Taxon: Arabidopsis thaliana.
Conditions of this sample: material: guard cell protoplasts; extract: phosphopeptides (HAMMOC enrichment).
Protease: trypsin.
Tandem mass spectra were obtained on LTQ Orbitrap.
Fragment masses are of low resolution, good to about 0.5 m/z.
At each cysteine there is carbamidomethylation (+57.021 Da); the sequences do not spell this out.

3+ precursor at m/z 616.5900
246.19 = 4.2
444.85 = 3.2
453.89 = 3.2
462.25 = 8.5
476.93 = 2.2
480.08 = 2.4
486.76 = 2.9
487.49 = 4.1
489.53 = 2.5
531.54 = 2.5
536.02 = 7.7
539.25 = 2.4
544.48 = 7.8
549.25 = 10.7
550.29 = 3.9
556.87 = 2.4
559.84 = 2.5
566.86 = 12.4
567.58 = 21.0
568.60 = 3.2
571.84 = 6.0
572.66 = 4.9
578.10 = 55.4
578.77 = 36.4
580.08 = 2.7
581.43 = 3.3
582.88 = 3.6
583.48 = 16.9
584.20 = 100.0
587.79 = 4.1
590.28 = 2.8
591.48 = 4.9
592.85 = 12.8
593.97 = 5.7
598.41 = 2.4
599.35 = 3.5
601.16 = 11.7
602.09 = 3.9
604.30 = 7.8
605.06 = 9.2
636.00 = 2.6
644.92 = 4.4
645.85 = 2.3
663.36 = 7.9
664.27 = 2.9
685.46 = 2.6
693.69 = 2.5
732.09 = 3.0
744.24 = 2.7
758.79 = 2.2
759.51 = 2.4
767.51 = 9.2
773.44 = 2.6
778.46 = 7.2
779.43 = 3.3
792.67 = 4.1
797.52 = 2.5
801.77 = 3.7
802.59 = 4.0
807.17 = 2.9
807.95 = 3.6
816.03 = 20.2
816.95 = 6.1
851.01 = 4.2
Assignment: FS(ph)ADRVDAQDNSSEAR (secure)
Modified residues: phosphorylation on S2
Molecular formula: C70H111N24O33P
Monoisotopic mass: 1846.7483 Da
Matched intensity: 40%
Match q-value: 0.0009
Protein match: Vesicle-associated protein 1-2 (PVA12, Q9SHC8)
Protein positions: 163-178
Organism: Arabidopsis thaliana
Neutral mass: 1846.748 Da
Fragment matches: y(2)+ +AR (246.19) | y(4)+ +SE (462.25) | y(5)+ +S (549.25) | y(6)+ +N (663.36) | y(7)+ +D (778.46) | y(14)++ (767.51) | y(15)+++ +S(ph) (567.58) | b(7)-H3PO4+ (773.44) | b(9)-H3PO4++ (486.76) | b(10)-H3PO4++ (544.48) | b(11)-H3PO4++ (601.16) | b(12)-H3PO4++ (644.92) | precursor-H3PO4+++ (584.20) | y(5)+ isotope (550.29) | y(6)+ isotope (664.27) | y(7)+ isotope (779.43)